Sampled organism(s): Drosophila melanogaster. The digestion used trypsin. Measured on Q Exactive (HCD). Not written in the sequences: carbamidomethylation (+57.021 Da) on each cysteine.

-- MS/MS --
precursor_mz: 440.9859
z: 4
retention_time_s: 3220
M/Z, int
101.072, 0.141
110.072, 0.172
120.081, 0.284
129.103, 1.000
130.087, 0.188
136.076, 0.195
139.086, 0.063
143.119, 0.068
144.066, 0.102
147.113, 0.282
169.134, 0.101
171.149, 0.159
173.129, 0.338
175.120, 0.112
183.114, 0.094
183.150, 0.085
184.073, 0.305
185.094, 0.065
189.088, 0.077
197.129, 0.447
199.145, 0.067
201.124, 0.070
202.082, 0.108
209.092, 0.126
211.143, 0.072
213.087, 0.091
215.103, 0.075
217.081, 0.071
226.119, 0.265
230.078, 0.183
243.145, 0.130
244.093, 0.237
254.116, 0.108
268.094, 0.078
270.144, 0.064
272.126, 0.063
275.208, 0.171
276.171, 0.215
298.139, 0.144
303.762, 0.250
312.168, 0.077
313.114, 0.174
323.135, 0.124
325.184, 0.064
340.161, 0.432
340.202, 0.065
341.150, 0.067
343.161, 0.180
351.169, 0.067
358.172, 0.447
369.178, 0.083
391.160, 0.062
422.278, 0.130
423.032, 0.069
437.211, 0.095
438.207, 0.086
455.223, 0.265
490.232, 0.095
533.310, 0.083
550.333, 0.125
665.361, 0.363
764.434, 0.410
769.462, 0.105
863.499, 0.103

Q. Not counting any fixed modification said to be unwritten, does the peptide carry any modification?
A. None.

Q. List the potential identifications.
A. {"NKDPLNDTVVDQFKK": "99%"}

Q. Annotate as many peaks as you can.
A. 129.103: y1-H2O | 358.172: b3 | 340.161: b3-H2O | 764.434: y6 | 665.361: y5 | 120.081: imm. F | 147.113: y1 | 226.119: b2-NH3 | 455.223: b4 | 130.087: y1-NH3 | 343.161: internal LND | 275.208: y2 | 101.072: imm. Q | 243.145: b2 | 422.278: y3 | 550.333: y4 | 863.499: y7 | 437.211: b4-H2O | 490.232: internal VDQF | 533.310: y4-NH3 | 391.160: internal DQF

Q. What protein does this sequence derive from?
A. Myosin heavy chain, muscle (Mhc, P05661), residues 597 to 611 (other genes whose proteins hold it: 2).

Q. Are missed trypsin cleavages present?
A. 2; cleavage was missed after K2 and K14.